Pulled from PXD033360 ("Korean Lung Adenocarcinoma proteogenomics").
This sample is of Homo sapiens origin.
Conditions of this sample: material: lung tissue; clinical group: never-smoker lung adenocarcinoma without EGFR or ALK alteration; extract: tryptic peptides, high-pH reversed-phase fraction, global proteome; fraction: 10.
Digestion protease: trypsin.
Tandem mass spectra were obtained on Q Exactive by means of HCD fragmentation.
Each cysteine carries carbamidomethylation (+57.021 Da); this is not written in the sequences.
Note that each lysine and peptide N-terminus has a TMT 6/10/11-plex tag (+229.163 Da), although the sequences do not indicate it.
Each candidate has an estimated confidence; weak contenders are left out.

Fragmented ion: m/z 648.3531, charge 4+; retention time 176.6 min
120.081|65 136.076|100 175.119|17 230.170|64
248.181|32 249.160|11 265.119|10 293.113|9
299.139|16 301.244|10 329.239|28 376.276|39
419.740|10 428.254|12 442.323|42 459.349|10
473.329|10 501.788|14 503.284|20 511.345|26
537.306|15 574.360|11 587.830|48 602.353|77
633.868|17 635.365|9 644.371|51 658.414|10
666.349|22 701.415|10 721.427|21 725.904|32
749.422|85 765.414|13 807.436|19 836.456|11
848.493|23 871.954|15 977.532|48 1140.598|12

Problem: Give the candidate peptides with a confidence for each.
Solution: VICFVEYYLTAFHEGRK, 0.99

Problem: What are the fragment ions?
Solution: Imm-F 120.081, Imm-Y 136.076, cleaved tag 230.170, EY-CO internal 265.119, EY internal 293.113, a1 301.244, b1 329.239, y1 376.276, y5-NH3²⁺ 419.740, y5²⁺ 428.254, b2 442.323, y6²⁺ 501.788, y7²⁺ 537.306, a3 574.360, y8²⁺ 587.830, b3 602.353, y9-H2O²⁺ 635.365, y9²⁺ 644.371, y4-NH3 701.415, a4 721.427, y10²⁺ 725.904, b4 749.422, y11²⁺ 807.436, b5 848.493, y12²⁺ 871.954, b6 977.532, b7 1140.598

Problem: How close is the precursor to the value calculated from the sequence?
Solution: The deviation from the calculated m/z of 648.3528 is +0.5 ppm.